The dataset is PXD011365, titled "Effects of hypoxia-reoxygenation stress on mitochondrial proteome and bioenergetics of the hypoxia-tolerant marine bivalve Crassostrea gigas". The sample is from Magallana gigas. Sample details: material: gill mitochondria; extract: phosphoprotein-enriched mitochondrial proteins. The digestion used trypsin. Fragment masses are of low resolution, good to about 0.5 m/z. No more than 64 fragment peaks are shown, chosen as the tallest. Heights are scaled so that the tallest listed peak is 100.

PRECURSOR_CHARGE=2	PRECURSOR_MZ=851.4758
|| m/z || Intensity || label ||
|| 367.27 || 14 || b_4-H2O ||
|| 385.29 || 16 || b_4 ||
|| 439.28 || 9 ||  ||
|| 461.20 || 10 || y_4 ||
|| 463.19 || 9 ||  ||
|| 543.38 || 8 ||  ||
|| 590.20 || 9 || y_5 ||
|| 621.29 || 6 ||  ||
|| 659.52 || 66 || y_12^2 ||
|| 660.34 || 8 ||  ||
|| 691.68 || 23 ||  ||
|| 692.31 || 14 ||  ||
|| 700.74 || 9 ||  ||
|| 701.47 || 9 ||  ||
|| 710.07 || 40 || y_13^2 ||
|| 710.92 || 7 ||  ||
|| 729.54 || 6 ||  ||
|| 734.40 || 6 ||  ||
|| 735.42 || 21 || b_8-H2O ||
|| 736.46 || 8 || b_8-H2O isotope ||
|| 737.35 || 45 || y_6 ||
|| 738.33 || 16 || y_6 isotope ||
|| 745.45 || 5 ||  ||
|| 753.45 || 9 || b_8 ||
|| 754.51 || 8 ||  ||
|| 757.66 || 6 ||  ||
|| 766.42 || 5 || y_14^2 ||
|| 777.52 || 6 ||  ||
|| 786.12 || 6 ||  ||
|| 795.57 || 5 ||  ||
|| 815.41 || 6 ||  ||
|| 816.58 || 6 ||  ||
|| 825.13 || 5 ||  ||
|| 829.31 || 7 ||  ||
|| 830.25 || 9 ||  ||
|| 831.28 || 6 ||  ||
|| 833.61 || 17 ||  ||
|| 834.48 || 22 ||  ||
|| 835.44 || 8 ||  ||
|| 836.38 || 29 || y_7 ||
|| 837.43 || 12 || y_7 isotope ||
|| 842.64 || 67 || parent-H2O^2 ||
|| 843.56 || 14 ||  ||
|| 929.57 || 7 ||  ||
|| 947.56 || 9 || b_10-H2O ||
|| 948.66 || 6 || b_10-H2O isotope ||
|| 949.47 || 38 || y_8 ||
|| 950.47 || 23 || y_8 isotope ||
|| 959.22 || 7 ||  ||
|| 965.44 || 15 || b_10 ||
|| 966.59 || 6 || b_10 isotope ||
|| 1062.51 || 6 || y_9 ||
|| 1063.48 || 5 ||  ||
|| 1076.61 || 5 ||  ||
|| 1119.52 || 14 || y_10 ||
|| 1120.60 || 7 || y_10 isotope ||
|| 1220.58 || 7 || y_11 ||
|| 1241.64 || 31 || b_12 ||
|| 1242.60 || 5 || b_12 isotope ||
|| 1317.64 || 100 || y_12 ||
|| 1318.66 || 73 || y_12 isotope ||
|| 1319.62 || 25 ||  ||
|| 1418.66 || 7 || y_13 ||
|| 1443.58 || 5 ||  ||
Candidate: LGLTPTGILVFEGEQK
How sure: confident, 99%
Not ruled out: nothing close
Modifications: none
Formula: C78H128N18O24
Calculated mass: 1700.9349 Da
Explained intensity: 70%
Bonds covered: 11 of 15
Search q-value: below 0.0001
Observed mass: 1700.937 Da
Order not fixed by the main ion series: L1-G2, G13-K16